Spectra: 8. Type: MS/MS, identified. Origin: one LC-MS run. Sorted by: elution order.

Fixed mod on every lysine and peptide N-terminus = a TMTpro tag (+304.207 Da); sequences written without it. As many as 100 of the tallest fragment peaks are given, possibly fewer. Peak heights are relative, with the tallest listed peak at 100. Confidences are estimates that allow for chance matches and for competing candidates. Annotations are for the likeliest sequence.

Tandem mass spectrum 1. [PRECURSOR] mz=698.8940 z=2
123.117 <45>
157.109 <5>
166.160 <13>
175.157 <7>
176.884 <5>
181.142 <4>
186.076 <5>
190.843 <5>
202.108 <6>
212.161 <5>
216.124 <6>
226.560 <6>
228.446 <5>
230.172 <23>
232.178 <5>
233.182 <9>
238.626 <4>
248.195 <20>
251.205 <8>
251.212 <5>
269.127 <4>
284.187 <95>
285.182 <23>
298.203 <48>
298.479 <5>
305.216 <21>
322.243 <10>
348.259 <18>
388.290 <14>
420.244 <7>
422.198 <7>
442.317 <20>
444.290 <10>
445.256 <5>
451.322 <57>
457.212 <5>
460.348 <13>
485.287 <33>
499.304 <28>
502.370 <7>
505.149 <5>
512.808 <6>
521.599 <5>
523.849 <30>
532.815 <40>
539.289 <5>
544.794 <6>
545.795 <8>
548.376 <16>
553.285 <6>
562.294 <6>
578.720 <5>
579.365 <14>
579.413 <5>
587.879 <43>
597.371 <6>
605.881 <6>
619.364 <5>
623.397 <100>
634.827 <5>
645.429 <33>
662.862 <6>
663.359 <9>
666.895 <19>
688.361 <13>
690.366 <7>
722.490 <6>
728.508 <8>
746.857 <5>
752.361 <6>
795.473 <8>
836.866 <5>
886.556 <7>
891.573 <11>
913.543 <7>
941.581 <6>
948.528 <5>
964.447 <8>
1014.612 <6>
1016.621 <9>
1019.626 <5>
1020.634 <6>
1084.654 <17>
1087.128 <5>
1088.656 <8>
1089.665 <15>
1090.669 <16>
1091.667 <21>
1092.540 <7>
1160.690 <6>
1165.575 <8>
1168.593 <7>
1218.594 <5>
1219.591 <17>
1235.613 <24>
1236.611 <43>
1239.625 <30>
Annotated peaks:
* 451.32 = y1
* 645.43 = y3
* 305.22 = cleaved tag
* 666.90 = precursor-CH4SO++
* 548.38 = y2
* 688.36 = b4-CH4SO
* 420.24 = b1
* 913.54 = y6-CH4SO
* 752.36 = b4
Possible identities:
1. DNM(ox)APPK [fairly confident, 90%]

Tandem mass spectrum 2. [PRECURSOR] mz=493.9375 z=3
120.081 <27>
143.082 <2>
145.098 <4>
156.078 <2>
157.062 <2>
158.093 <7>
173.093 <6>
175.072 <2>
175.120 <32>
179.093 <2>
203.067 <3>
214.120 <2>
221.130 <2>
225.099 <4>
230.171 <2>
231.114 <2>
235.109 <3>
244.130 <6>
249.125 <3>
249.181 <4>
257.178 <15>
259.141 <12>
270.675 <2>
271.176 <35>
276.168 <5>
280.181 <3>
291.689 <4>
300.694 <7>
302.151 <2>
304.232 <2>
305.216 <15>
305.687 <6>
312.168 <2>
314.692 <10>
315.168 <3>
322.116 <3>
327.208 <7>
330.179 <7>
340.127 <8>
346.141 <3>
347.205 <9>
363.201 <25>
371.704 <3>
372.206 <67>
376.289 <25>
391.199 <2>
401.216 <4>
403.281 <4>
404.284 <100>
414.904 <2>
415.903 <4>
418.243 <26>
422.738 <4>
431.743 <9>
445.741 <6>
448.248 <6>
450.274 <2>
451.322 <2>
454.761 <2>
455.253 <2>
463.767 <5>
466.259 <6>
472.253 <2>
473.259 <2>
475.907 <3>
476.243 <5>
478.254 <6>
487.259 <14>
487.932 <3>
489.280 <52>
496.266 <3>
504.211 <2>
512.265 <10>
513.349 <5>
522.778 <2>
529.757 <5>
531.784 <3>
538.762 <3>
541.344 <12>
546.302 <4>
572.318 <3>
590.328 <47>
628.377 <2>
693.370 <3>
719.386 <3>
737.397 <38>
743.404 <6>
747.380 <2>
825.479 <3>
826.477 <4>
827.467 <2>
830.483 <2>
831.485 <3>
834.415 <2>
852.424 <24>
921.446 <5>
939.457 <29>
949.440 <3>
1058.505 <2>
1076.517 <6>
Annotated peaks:
* 404.28 = b1
* 372.21 = b4++
* 489.28 = y5
* 590.33 = y6
* 737.40 = y7
* 271.18 = b2++
* 175.12 = y1
* 939.46 = y9
* 120.08 = immonium F
* 418.24 = y4
* 376.29 = a1
* 363.20 = b4-H2O++
* 852.42 = y8
* 305.22 = cleaved tag
* 487.26 = b6-H2O++
* 541.34 = b2
* 259.14 = y2-NH3
* 314.69 = b3++
* 347.21 = y3
* 340.13 = HSD internal
* 330.18 = y3-NH3
* 158.09 = y1-NH3
* 743.40 = b4
* 244.13 = TAA internal
* 305.69 = b3-H2O++
* 1076.52 = y10
* 173.09 = TA internal
* 445.74 = b5++
* 921.45 = y9-H2O
* 276.17 = y2
* 513.35 = a2
* 529.76 = y10-H2O++
* 401.22 = y4-NH3
* 225.10 = HS internal
* 145.10 = TA-CO internal
* 538.76 = y10++
* 487.93 = precursor-H2O+++
* 315.17 = TAAA internal
* 322.12 = HSD-H2O internal
* 572.32 = y6-H2O
* 496.27 = b6++
* 203.07 = SD internal
* 531.78 = b7++
* 249.13 = FT internal
* 719.39 = y7-H2O
* 231.11 = FT-H2O internal
* 221.13 = FT-CO internal
* 143.08 = AA internal
* 214.12 = AAA internal
* 522.78 = b7-H2O++
* 472.25 = y5-NH3
* 391.20 = FTAA internal
* 834.42 = y8-H2O
* 1058.51 = y10-H2O
* 628.38 = b3
* 175.07 = SD-CO internal
Possible identities:
1. VHSDFTAAATR [confident, 99%]

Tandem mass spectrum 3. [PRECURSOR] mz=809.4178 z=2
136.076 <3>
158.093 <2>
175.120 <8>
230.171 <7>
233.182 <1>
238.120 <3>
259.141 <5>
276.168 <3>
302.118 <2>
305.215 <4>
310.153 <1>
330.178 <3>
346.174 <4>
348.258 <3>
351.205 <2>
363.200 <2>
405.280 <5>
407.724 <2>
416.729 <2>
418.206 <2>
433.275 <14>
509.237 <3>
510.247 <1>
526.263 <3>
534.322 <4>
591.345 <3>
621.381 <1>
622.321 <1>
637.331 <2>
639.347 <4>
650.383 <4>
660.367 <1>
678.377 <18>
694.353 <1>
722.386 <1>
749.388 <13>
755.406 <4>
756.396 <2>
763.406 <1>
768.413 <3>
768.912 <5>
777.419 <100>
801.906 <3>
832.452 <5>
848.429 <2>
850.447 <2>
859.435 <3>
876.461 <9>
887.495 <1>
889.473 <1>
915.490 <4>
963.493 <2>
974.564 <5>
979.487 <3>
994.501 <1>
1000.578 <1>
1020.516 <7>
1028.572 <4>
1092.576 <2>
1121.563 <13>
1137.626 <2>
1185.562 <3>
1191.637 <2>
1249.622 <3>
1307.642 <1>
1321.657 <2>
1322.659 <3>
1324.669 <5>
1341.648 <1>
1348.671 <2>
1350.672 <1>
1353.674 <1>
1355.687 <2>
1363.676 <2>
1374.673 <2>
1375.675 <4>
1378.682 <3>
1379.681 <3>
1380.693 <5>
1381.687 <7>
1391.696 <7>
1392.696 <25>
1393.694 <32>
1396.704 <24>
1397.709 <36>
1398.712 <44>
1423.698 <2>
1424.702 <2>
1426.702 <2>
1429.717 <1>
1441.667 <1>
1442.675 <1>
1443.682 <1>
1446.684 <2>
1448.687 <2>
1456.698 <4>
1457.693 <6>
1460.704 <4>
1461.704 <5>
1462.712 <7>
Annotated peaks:
* 777.42 = precursor-CH4SO++
* 678.38 = b4
* 433.28 = b1
* 1121.56 = y11-CH4SO
* 876.46 = y8-CH4SO
* 175.12 = y1
* 1020.52 = y10-CH4SO
* 259.14 = y2-NH3
* 1324.67 = b10-H2O
* 405.28 = a1
* 832.45 = b6
* 915.49 = b7-CH4SO
* 639.35 = y5
* 346.17 = y3-NH3
* 650.38 = a4
* 534.32 = b2
* 1028.57 = b8-CH4SO
* 305.22 = cleaved tag
* 136.08 = immonium Y
* 509.24 = y4-NH3
* 1185.56 = y11
* 526.26 = y4
* 591.35 = b3
* 979.49 = b7
* 276.17 = y2
* 363.20 = y3
* 963.49 = y9-CH4SO
* 1191.64 = b9-CH4SO
* 1426.70 = b11-NH3
* 158.09 = y1-NH3
* 1092.58 = b8
* 660.37 = b4-H2O
* 622.32 = y5-NH3
* 722.39 = y6-CH4SO
Possible identities:
1. QTGSPGM(ox)IYSTR [confident, 99%]

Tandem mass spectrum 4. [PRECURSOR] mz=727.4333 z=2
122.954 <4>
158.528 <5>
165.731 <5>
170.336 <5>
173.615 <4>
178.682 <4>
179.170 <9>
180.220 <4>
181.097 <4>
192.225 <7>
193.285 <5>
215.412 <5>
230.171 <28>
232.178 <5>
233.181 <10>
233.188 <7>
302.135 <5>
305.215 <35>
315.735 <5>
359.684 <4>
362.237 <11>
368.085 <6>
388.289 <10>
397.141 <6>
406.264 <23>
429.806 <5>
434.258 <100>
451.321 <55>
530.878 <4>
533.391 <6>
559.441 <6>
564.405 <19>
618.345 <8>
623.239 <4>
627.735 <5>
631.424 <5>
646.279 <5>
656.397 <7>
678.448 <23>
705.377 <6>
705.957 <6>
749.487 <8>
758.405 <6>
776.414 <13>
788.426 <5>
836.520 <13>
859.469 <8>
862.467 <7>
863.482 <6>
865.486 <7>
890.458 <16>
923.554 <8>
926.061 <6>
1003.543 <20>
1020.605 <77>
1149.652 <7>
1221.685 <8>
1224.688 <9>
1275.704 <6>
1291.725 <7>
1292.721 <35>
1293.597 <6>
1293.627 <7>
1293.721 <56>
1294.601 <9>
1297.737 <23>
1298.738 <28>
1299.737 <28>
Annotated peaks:
* 434.26 = b1
* 1020.61 = y7
* 451.32 = y1
* 305.22 = cleaved tag
* 678.45 = y3
* 406.26 = a1
* 1003.54 = b7
* 564.41 = y2
* 890.46 = b6
* 776.41 = b5
* 836.52 = y5
* 749.49 = y4
* 923.55 = y6
* 618.35 = b3
* 862.47 = a6
* 705.38 = b4
* 758.41 = b5-H2O
Possible identities:
1. EPSSANLK [confident, 99%]

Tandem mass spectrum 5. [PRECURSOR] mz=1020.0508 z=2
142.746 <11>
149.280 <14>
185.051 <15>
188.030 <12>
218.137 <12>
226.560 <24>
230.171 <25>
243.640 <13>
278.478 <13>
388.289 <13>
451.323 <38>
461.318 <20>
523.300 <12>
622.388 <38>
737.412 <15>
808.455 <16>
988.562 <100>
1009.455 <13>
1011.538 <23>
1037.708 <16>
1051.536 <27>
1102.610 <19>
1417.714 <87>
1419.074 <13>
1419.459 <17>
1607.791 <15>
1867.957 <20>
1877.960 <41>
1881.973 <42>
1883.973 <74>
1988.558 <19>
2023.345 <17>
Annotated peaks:
* 988.56 = b6
* 1417.71 = b10
* 451.32 = y1
* 622.39 = y3
* 1051.54 = y7
* 1011.54 = precursor-NH3++
* 461.32 = b1
* 1102.61 = b7
* 808.46 = y5
* 737.41 = y4
Possible identities:
1. RPAMLDNEADGNK [confident, 99%]

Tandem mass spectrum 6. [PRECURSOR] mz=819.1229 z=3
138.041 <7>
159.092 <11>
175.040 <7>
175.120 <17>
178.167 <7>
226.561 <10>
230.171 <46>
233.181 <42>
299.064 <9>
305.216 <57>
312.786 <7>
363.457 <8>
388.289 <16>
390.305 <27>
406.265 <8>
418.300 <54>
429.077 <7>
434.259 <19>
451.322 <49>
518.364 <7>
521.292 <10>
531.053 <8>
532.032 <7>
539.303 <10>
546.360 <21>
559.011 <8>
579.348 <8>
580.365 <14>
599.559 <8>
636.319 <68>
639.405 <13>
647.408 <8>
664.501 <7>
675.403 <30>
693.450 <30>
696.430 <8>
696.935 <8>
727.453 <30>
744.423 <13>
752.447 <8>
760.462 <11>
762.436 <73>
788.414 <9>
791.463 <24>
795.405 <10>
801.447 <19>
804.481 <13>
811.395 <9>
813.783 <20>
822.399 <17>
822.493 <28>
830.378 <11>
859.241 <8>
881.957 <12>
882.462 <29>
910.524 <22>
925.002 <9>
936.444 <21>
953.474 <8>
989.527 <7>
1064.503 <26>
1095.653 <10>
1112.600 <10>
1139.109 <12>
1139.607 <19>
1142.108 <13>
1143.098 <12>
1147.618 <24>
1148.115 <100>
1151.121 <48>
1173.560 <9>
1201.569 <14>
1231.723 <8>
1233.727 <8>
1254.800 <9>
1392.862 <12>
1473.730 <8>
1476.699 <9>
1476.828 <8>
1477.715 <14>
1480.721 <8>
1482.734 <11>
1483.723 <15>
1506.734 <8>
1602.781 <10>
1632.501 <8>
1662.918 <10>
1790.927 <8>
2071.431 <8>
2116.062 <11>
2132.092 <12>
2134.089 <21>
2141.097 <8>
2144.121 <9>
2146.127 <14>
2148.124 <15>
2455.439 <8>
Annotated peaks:
* 636.32 = b3
* 305.22 = cleaved tag
* 451.32 = y1
* 693.45 = y3
* 822.49 = y4
* 1064.50 = b6
* 910.52 = y9++
* 936.44 = b5
* 434.26 = b1
* 822.40 = b4
* 1201.57 = b7
* 580.37 = y2
* 804.48 = y4-H2O
* 881.96 = b9++
* 159.09 = immonium W
* 760.46 = y7++
* 521.29 = b2
* 1173.56 = a7
* 1254.80 = y5
* 406.27 = a1
* 696.94 = y6++ M+1
* 696.43 = y6++
Possible identities:
1. ESDWNQHKELEK [confident, 99%]

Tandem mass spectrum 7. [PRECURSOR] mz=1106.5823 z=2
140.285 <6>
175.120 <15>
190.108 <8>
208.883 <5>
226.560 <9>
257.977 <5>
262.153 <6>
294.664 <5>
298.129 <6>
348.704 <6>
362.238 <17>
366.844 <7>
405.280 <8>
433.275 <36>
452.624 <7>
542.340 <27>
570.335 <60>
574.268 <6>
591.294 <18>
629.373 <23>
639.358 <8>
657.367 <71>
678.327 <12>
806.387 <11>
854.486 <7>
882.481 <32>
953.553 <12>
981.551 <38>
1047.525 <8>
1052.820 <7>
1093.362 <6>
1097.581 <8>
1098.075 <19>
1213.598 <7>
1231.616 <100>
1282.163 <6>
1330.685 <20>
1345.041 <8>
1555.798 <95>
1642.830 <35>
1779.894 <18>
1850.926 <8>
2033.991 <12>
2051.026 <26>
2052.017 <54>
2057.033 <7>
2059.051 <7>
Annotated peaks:
* 1231.62 = y11
* 1555.80 = y14
* 657.37 = b4
* 570.34 = b3
* 981.55 = b7
* 433.28 = b2
* 1642.83 = y15
* 882.48 = b6
* 542.34 = a3
* 629.37 = a4
* 1330.69 = y12
* 1098.08 = precursor-NH3++
* 1779.89 = y16
* 591.29 = y5
* 362.24 = b1
* 175.12 = y1
* 678.33 = y6
* 953.55 = a7
* 806.39 = y7
* 1850.93 = y17
* 639.36 = b4-H2O
* 1097.58 = precursor-H2O++
* 1047.53 = y9
* 405.28 = a2
* 854.49 = a6
* 1213.60 = y11-H2O
* 574.27 = y5-NH3
* 262.15 = y2
Possible identities:
1. GAHSPQVPSQLQSPMTSR [confident, 99%]

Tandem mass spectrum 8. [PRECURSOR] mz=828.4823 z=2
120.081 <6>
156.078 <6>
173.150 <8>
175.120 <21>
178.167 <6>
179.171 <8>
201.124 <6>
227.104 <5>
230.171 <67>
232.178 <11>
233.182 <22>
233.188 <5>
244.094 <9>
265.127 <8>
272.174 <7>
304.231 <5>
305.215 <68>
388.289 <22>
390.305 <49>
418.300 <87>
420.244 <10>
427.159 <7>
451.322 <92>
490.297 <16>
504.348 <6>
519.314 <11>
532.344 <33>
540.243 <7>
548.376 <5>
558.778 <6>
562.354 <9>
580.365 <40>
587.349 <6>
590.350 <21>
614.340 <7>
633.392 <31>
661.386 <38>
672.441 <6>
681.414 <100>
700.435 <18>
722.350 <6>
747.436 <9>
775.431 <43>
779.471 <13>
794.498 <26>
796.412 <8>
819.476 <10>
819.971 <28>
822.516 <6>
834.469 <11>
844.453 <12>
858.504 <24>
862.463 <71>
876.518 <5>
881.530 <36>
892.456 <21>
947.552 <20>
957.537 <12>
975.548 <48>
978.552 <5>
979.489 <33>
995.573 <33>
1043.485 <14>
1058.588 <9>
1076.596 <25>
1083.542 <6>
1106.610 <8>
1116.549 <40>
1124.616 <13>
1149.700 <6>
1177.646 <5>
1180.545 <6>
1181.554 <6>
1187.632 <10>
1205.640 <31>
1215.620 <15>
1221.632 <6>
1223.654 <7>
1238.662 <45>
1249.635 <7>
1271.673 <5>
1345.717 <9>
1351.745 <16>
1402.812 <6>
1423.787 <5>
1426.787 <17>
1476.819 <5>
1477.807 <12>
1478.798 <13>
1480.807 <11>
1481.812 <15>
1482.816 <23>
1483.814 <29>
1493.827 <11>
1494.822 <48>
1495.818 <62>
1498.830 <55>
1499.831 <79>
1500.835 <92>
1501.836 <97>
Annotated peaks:
* 681.41 = y3
* 451.32 = y1
* 418.30 = b1
* 862.46 = b5
* 305.22 = cleaved tag
* 390.31 = a1
* 975.55 = b6
* 1238.66 = y8
* 775.43 = b4
* 580.37 = y2
* 661.39 = b3
* 881.53 = y5
* 532.34 = b2
* 995.57 = y6
* 633.39 = a3
* 1205.64 = b8
* 819.97 = precursor-NH3++
* 794.50 = y4
* 1076.60 = b7
* 947.55 = a6
* 1124.62 = y7
* 957.54 = b6-H2O
* 844.45 = b5-H2O
* 834.47 = a5
* 819.48 = precursor-H2O++
* 1187.63 = b8-H2O
* 747.44 = a4
* 1058.59 = b7-H2O
* 562.35 = y2-H2O
* 244.09 = NE internal
* 1106.61 = y7-H2O
* 504.35 = a2
* 201.12 = SI internal
* 1221.63 = y8-NH3
* 978.55 = y6-NH3
* 1177.65 = a8
Possible identities:
1. INENSITEK [confident, 99%]

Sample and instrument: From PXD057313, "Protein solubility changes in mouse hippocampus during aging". In terms of species, the sample is from Mus musculus. Hippocampal tissue fractions run on short gels, in-gel trypsin digestion, TMT18-plex labelling, pooled, basic pH RP fractionation, nano C18 90 min gradient LC-MS/MS on Orbitrap Exploris 480, data-dependent HCD. Enzyme: trypsin. Spectra were acquired by HCD fragmentation; the instrument was Orbitrap Exploris 480.